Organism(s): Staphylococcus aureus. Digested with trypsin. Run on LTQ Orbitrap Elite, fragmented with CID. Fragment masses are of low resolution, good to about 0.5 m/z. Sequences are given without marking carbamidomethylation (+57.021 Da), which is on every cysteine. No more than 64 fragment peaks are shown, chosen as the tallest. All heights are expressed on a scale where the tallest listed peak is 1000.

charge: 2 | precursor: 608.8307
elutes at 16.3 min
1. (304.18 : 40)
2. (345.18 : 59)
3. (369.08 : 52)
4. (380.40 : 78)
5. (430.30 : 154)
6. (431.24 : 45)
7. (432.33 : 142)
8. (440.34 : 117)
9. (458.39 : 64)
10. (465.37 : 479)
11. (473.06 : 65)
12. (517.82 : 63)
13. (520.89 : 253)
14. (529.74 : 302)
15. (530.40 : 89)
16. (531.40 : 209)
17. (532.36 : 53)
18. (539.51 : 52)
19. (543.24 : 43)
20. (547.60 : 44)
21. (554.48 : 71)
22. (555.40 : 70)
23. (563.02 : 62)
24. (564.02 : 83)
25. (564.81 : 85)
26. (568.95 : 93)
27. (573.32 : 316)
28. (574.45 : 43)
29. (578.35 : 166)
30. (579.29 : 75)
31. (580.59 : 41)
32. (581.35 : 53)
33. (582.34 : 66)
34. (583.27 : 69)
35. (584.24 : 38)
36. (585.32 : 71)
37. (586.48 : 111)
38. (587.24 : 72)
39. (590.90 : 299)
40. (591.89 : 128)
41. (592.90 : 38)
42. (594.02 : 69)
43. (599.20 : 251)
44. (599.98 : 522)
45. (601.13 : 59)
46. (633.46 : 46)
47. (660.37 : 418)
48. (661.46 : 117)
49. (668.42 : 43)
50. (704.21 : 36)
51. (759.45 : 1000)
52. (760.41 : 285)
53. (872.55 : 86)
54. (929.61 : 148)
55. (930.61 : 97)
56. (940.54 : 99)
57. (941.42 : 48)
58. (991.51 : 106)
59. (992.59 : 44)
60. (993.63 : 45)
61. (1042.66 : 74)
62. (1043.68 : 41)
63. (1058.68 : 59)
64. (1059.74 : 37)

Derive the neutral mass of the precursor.
1215.647 Da; that is (m/z − 1.00728) times 2.

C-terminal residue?
R, that is, arginine.

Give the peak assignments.
y(2) 304.18, y(3) 432.33, y(4) 531.40, y(5) 660.37, y(6) 759.45, y(6)(2+) 380.40, y(7) 872.55, y(8) 929.61, y(8)(2+) 465.37, y(9) 1058.68, y(9)(2+) 529.74, y(10)(2+) 573.32, b(4) 345.18, b(5) 458.39, b(10) 1042.66, y(9)-H2O(2+) 520.89, b(5)-H2O 440.34, b(7)-H2O 668.42, a(5) 430.30, parent-H2O(2+) 599.98, y(4) isotope 532.36, y(5) isotope 661.46, y(6) isotope 760.41, y(8) isotope 930.61, b(10) isotope 1043.68, y(9) isotope 1059.74

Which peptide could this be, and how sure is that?
ASEGIVEVKER
Match probability: 0.99
Also possible: none in contention

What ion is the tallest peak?
You are looking at y(6) at m/z 759.45, which corresponds to the last 6 residues (VEVKER), charge 1+.